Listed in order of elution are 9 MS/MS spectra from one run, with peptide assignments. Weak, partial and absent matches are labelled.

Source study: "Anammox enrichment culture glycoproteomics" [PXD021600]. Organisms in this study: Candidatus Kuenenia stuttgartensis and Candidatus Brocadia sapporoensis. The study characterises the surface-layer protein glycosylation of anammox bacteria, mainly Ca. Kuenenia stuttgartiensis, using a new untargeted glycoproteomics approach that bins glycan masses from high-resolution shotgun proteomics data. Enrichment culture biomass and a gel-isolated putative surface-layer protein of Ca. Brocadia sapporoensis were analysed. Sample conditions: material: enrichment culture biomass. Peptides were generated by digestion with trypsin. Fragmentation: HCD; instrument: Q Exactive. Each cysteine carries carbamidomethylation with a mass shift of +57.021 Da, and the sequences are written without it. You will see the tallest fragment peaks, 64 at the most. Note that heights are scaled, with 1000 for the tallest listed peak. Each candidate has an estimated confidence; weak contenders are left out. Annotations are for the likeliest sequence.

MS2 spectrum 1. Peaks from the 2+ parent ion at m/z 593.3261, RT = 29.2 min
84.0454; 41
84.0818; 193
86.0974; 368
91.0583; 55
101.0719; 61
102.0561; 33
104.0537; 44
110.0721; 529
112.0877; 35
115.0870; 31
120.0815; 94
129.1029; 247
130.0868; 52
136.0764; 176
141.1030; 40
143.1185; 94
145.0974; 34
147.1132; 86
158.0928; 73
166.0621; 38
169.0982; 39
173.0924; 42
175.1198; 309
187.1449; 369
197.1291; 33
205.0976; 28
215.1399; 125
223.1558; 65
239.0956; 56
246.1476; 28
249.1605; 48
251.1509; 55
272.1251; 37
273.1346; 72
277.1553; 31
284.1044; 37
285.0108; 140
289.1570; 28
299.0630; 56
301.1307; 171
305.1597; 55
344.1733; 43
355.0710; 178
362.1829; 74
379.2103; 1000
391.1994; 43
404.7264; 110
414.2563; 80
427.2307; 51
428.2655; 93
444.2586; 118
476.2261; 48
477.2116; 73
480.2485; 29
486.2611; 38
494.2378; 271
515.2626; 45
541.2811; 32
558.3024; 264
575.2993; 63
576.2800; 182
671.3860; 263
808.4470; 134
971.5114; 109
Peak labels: none made
Rank 1: unknown

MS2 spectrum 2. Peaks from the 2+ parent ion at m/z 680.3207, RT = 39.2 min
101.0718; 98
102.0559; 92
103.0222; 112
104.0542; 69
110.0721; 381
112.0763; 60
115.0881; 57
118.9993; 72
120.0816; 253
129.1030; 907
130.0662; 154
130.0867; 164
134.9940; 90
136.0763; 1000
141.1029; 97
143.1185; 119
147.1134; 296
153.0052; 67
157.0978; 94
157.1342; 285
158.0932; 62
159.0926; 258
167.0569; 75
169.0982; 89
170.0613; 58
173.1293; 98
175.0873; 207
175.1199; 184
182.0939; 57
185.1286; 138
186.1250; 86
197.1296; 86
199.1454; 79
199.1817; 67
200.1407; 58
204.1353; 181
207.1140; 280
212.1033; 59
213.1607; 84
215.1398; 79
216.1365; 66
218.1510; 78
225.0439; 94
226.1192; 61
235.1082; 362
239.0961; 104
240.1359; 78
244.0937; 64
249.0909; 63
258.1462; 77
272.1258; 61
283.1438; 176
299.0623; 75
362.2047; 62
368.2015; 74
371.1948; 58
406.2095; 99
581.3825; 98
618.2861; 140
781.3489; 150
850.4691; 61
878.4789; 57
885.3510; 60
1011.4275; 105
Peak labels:
147.1134,y1 +K
618.2861,y6
781.3489,y7 +Y
235.1082,b2 +YA
129.1030,y1-H2O
130.0867,y1-NH3
258.1462,y2-H2O
207.1140,a2
102.0559,imm(E)
136.0763,imm(Y)
Rank 1: YALTEYGGNNEK isolated at M+1, 90%
Molecular formula: C59H87N15O22
Bond coverage: 4 of 11
From protein: Putative ATP-dependent RNA helicase (RNA polymerase associated protein) (HepA, Q1Q3F1)
Location: 198-209
Order taken from the database: Y1-A2, L3-E5, G7-E11

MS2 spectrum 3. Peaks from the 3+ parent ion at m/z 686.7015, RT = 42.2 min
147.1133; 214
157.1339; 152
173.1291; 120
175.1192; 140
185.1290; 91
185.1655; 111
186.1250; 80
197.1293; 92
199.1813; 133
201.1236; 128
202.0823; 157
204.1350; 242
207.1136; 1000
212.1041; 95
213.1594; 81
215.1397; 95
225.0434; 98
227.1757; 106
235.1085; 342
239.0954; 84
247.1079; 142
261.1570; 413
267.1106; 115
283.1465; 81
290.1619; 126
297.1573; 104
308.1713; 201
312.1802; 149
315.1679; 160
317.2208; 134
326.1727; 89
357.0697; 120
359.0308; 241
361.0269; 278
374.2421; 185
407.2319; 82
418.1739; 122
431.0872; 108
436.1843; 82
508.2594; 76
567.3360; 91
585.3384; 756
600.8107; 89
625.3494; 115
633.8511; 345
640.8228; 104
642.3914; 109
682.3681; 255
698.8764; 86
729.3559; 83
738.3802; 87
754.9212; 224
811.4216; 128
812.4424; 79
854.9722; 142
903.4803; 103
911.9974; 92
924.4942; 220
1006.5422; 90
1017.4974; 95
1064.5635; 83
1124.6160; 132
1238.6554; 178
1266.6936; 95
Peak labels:
147.1133,y1 +K
204.1350,y2 +G
261.1570,y3 +G
374.2421,y4 +I
585.3384,y6 +PN
1266.6936,y12
633.8511,y12++
754.9212,y14++ +LE
854.9722,y16++ +SL
911.9974,y17++ +N
235.1085,b2 +AY
436.1843,b4 +NS
186.1250,y2-H2O
903.4803,y17-NH3++
418.1739,b4-H2O
207.1136,a2
173.1291,internal SL-CO
199.1813,internal LL-CO
201.1236,internal SL
202.0823,internal NS
212.1041,internal PN
227.1757,internal LL
297.1573,internal NSL-H2O
315.1679,internal NSL
567.3360,internal PQRGK
682.3681,internal PQRGKD
Rank 1: AYNSLLEPQRGKDPNIGGK isolated at M+1, 99%
Molecular formula: C89H145N27O29
Bond coverage: 10 of 18
From protein: Hydrazine synthase subunit alpha (kuste2861, Q1Q0T2)
Location: 715-733
Order taken from the database: A1-Y2, L6-E7, P8-D13, P14-N15

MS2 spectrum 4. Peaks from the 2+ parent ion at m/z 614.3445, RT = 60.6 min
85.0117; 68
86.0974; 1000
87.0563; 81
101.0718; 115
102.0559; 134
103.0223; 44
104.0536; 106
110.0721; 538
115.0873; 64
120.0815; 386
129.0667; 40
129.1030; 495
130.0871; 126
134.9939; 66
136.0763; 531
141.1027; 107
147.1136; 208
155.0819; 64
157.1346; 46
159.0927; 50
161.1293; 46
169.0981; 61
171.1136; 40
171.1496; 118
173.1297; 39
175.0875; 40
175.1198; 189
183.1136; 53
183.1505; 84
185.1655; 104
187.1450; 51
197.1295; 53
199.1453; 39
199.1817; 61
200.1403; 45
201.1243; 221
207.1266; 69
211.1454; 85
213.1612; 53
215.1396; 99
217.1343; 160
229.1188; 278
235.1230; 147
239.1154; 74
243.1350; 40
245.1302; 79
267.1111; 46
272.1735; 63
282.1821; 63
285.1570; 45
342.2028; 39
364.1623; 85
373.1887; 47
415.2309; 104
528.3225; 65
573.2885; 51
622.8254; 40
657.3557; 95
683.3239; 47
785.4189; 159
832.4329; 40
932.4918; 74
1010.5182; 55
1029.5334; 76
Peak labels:
175.1198,y1 +R
415.2309,y3 +PE(me)
528.3225,y4 +I
657.3557,y5 +E
785.4189,y6 +Q
932.4918,y7 +F
1029.5334,y8 +P
199.1453,b2 +VV
171.1496,a2
373.1887,internal PFQ
86.0974,imm(L/I)
101.0718,imm(Q)
102.0559,imm(E)
120.0815,imm(F)
Rank 1: VVPFQEIPE(me)R, 75%

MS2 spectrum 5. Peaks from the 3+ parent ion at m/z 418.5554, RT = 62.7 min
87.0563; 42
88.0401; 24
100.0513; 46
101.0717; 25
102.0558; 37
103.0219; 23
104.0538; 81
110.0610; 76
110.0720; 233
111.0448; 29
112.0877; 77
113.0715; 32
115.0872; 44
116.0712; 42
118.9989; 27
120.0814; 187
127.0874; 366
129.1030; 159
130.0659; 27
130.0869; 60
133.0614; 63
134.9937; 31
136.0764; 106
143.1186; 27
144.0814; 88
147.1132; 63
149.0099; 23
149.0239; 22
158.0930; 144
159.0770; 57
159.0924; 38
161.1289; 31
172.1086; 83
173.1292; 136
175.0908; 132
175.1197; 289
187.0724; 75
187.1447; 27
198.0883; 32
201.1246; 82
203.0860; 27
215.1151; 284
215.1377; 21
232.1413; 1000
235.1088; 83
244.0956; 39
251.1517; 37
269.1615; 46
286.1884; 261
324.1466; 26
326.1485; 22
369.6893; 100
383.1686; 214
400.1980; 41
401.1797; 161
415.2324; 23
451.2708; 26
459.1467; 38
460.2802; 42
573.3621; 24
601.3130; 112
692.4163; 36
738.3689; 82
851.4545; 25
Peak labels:
286.1884,y2 +PR(me)
415.2324,y3 +E
601.3130,y4 +W
738.3689,y5 +H
369.6893,y5++
851.4545,y6 +L
203.0860,b2 +AM
172.1086,y1-NH3
269.1615,y2-NH3
175.0908,a2
451.2708,internal SLLH
102.0558,imm(E)
104.0538,imm(M)
110.0720,imm(H)
159.0924,imm(W)
Rank 1: AMSLLHWEPR(me), 70%

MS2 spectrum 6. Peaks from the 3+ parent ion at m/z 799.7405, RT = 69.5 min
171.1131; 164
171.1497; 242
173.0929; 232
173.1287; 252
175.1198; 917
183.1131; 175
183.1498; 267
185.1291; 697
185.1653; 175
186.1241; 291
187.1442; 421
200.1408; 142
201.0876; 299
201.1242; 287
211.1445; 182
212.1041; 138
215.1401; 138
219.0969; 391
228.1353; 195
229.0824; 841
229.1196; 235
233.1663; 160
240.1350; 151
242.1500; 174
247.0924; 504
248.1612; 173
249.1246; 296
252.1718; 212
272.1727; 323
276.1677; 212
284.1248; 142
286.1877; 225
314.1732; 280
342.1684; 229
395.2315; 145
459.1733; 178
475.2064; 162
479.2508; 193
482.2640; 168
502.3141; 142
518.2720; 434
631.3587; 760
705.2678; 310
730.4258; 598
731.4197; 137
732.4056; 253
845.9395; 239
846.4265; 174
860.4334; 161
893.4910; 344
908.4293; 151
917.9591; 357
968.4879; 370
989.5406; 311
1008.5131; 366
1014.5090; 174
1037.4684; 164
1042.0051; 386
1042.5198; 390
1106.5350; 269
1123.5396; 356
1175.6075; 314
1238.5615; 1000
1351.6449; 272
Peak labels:
175.1198,y1 +R
502.3141,y4 +AQK
631.3587,y5 +E
732.4056,y6 +T
989.5406,y9 +GSL
1175.6075,y11 +AD
845.9395,y15++
917.9591,y17++ +GS
968.4879,y18++ +T
1042.0051,y19++ +F
1106.5350,y20++ +E
185.1291,b2 +AL
314.1732,b3 +E
286.1877,y2-NH3
Rank 1: ALEFTGSPFRN(deam)ADGSLTEAQKR isolated at M+1, 90%
Molecular formula: C103H162N30O36
Bond coverage: 11 of 21
Order taken from the database: A1-L2, G6-S7, P8-N11, A12-D13, G14-L16, A19-K21

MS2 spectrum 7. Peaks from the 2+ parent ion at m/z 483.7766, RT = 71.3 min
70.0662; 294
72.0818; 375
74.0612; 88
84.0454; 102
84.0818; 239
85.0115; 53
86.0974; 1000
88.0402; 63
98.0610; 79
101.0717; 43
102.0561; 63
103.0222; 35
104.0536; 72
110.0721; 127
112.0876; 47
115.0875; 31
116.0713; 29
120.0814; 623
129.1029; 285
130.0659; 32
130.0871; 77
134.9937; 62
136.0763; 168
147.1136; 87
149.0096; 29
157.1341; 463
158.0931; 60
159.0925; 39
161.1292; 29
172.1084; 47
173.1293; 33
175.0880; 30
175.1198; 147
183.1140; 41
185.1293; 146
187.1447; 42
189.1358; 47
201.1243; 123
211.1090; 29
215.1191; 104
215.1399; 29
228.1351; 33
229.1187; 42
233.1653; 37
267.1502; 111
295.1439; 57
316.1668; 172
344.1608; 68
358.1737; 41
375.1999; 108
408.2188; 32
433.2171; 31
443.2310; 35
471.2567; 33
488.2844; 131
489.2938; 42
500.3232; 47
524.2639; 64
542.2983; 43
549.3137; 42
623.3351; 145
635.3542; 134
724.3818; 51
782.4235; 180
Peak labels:
175.1198,y1 +R
375.1999,y3 +GE(me)
488.2844,y4 +L
635.3542,y5 +F
782.4235,y6 +F
185.1293,b2 +AI
158.0931,y1-NH3
358.1737,y3-NH3
471.2567,y4-NH3
157.1341,a2
267.1502,internal FF-CO
295.1439,internal FF
86.0974,imm(L/I)
112.0876,imm(R-NH3)
120.0814,imm(F)
Rank 1: AIFFLGE(me)R, 80%; alternatively AIFFLGER(me), 5%

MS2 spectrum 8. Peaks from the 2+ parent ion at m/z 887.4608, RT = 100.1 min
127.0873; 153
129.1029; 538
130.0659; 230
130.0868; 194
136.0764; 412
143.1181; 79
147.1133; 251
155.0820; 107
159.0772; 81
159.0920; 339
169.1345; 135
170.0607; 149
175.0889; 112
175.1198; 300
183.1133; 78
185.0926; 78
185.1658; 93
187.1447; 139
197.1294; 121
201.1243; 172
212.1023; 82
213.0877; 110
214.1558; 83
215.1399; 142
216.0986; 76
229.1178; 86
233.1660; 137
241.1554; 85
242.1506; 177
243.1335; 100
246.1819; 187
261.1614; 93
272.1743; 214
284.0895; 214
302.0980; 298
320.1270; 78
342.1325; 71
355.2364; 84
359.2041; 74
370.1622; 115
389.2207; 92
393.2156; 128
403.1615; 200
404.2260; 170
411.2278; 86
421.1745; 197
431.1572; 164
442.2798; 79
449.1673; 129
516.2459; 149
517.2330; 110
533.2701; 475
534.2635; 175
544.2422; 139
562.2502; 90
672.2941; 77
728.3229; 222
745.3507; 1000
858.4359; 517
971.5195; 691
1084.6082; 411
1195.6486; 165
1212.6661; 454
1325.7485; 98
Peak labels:
175.1198,y1 +R
533.2701,y4 +E(me)SQ
745.3507,y6 +PD
858.4359,y7 +L
971.5195,y8 +L
1084.6082,y9 +I
1212.6661,y10 +Q
1325.7485,y11 +I
302.0980,b3 +EGD
449.1673,b4 +F
562.2502,b5 +I
516.2459,y4-NH3
728.3229,y6-NH3
284.0895,b3-H2O
431.1572,b4-H2O
544.2422,b5-H2O
159.0772,a2
421.1745,a4
185.0926,internal PD-CO
213.0877,internal PD
214.1558,internal IQ-CO
216.0986,internal SQ
233.1660,internal FI-CO
242.1506,internal IQ
261.1614,internal FI
320.1270,internal GDF
355.2364,internal IQI
389.2207,internal FIQ
Rank 1: EGDFIQILLPDE(me)SQR, 55%; alternatively EGDFIQILLPDESQR(me), 10%

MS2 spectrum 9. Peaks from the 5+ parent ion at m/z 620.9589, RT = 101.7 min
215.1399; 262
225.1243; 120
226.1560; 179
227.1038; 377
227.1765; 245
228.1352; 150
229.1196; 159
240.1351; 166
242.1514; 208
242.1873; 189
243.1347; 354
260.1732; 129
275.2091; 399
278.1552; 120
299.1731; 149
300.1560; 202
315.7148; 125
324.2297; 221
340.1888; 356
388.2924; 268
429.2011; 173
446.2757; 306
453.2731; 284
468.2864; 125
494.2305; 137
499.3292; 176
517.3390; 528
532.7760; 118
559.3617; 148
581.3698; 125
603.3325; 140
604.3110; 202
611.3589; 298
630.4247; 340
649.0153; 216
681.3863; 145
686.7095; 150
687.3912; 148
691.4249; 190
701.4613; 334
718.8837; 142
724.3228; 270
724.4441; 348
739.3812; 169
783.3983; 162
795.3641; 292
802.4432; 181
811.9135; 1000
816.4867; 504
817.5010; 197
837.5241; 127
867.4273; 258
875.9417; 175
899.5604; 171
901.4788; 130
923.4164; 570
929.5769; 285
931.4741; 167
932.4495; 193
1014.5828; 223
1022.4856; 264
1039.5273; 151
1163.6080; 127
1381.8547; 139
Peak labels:
275.2091,y2 +KK
388.2924,y3 +I
517.3390,y4 +E
630.4247,y5 +L
315.7148,y5++
701.4613,y6 +A
816.4867,y7 +D
929.5769,y8 +L
1381.8547,y12
691.4249,y12++
324.2297,b3 +IPL
649.0153,b16+++
686.7095,b17+++ +L
499.3292,y4-H2O
300.1560,internal LDA
340.1888,internal PEL
429.2011,internal DALE
453.2731,internal PLLE
468.2864,internal KPEL
681.3863,internal PELLLD
Rank 1: IPLLENPERDVWQKPELLLDALEIKK isolated at M+1, 70%; alternatively IPLLEN(deam)PERDVWQKPELLLDALEIKK, 20%
From protein: Methyltransferase domain-containing protein (KsCSTR_36750, Q1Q6F1)
Location: 44-69